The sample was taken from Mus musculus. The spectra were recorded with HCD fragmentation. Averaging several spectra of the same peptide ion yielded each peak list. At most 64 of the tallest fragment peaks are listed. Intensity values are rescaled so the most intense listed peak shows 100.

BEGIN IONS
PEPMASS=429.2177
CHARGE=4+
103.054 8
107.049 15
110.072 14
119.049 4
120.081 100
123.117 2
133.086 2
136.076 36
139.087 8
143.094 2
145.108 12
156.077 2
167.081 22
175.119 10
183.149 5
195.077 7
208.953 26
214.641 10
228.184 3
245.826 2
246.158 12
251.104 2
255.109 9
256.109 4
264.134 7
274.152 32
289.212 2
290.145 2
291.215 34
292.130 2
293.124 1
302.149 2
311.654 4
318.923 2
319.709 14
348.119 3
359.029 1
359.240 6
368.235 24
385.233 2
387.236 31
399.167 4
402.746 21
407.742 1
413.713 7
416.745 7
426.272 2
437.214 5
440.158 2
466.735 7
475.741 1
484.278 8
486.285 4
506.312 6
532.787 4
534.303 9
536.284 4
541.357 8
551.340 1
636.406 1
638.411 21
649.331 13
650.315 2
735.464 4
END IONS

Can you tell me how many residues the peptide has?
The peptide is 11 residues long.

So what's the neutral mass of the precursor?
Take the m/z, subtract 1.00728, multiply what remains by 4, and you get 1712.842 Da.

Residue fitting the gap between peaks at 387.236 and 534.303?
The peaks are 147.067 apart, matching phenylalanine (F) with residue mass 147.068.

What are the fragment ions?
120.081 → F immonium
136.076 → Y immonium
291.215 → y1
274.152 → b1
387.236 → b2
368.235 → y5++
402.746 → y6-H3PO4++
638.411 → y4
110.072 → H immonium
319.709 → y4++
649.331 → b4
246.158 → a1
145.108 → whole tag
214.641 → y2++
534.303 → b3
541.357 → y3
484.278 → y7-H3PO4++
359.240 → a2
506.312 → a3
735.464 → y5
245.826 → y5+++

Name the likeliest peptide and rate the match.
[+144.1021]-ELFDYS[+79.9663]PPLHK[+144.1021] [0.99]

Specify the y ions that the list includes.
y1, y2, y3, y4 and y5.

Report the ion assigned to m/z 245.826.
It is y5+++ at m/z 245.826: the last 5 residues (PPLHK), charge 3+.

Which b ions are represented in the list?
b1, b2, b3 and b4.

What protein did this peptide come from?
Bcl-2-associated transcription factor 1 (Bclaf1, Q8K019), residues 505 to 515.